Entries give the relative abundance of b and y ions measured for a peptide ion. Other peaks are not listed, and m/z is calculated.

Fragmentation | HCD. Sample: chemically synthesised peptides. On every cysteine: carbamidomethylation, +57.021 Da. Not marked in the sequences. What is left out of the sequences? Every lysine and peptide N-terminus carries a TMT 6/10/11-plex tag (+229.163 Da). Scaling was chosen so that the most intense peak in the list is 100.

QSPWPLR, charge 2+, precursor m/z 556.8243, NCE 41
175.119 100 y1
288.203 3 y2
358.229 49 b1
385.256 24 y3
445.261 82 b2
542.314 9 b3
571.335 4 y4
668.388 24 y5
728.393 56 b4
755.420 19 y6
825.446 2 b5

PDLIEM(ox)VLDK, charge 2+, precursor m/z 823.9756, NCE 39
327.223 1 b1
376.276 100 y1
442.250 91 b2
491.303 18 y2
555.334 36 b3
604.387 18 y3
668.418 28 b4
703.455 10 y4
797.461 25 b5
850.491 2 y5
944.496 3 b6
1043.564 2 b7
1271.675 2 b9

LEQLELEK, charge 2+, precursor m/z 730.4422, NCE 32
343.254 79 b1
376.276 96 y1
472.297 100 b2
505.318 51 y2
600.355 79 b3
618.402 78 y3
713.440 58 b4
747.445 67 y4
842.482 91 b5
860.529 51 y5
955.566 38 b6
988.588 45 y6
1084.609 52 b7
1117.630 59 y7

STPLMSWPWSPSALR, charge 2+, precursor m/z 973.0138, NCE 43
175.119 56 y1
288.203 10 y2
317.202 100 b1
359.240 8 y3
418.250 75 b2
446.272 5 y4
457.248 2 y8(2+)
515.303 3 b3
543.325 32 y5
628.387 51 b4
630.357 17 y6
759.427 31 b5
816.436 8 y7
846.459 36 b6
913.489 51 y8
1032.539 8 b7
1099.568 11 y9
1186.600 15 y10
1317.641 9 y11
1430.725 4 y12
1527.778 15 y13
1628.825 2 y14

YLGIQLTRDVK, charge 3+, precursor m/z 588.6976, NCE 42
373.740 3 y4(2+)
376.276 55 y1
393.234 52 b1
424.264 4 y5(2+)
475.344 59 y2
480.806 2 y6(2+)
506.318 26 b2
544.835 5 y7(2+)
563.339 93 b3
587.861 6 b8(2+)
590.371 37 y3
601.377 2 y8(2+)
629.888 17 y9(2+)
645.374 24 b9(2+)
676.423 48 b4
686.430 22 y10(2+)
694.909 3 b10(2+)
746.472 2 y4
804.482 100 b5
847.520 2 y5
917.566 7 b6
960.604 2 y6
1018.613 4 b7
1088.662 3 y7
1258.768 2 y9

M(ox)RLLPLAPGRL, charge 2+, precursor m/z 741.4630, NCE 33
288.203 7 y2
442.277 45 y4
513.314 74 y5
520.828 9 b7(2+)
533.307 20 b2
553.364 24 y10(2+)
646.391 16 b3
675.916 100 b10(2+)
723.451 55 y7
759.475 15 b4
836.535 30 y8
949.619 46 y9
1040.649 23 b7

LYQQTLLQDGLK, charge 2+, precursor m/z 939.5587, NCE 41
343.254 100 b1
376.276 60 y1
489.360 10 y2
506.318 52 b2
546.381 83 y3
634.376 41 b3
661.408 18 y4
762.435 35 b4
789.467 13 y5
863.482 32 b5
902.551 12 y6
976.567 17 b6
1015.635 5 y7
1089.651 7 b7
1116.683 4 y8
1217.709 2 b8
1244.741 2 y9
1332.736 3 b9

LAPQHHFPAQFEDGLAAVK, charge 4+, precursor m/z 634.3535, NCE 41
238.176 2 y2(2+)
343.254 10 b1
354.201 1 b7(3+)
376.276 100 y1
388.734 9 b5(2+)
410.231 5 b9(3+)
414.291 23 b2
452.917 6 b10(3+)
457.264 55 b6(2+)
475.344 74 y2
530.798 65 b7(2+)
546.381 68 y3
579.325 7 b8(2+)
614.843 34 b9(2+)
617.418 49 y4
639.403 18 b4
678.872 49 b10(2+)
752.407 11 b11(2+)
776.462 37 b5
816.928 5 b12(2+)
874.441 8 b13(2+)
902.551 2 y7
902.952 16 b14(2+)
913.521 20 b6
1060.589 17 b7

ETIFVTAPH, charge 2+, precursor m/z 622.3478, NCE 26
156.077 14 y1
253.130 100 y2
324.167 8 y3
359.213 2 b1
425.214 6 y4
460.260 3 b2
524.283 1 y5
573.345 12 b3
671.351 1 y6
720.413 21 b4
819.481 28 b5
920.529 39 b6
991.566 87 b7
1088.619 1 b8

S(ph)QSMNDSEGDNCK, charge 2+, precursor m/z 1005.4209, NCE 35
376.276 38 y1
397.169 33 b1
536.306 29 y2
650.349 100 y3
765.376 17 y4
822.398 48 y5
857.343 9 b5
951.440 18 y6
972.370 18 b6
1038.472 89 y7
1153.499 16 y8
1267.542 19 y9
1398.583 9 y10
1485.615 18 y11

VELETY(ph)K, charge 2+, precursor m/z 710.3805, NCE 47
329.239 66 b1
376.276 32 y1
458.281 100 b2
571.365 23 b3
619.305 8 y2
700.408 22 b4
720.353 8 y3
801.456 5 b5
962.480 2 y5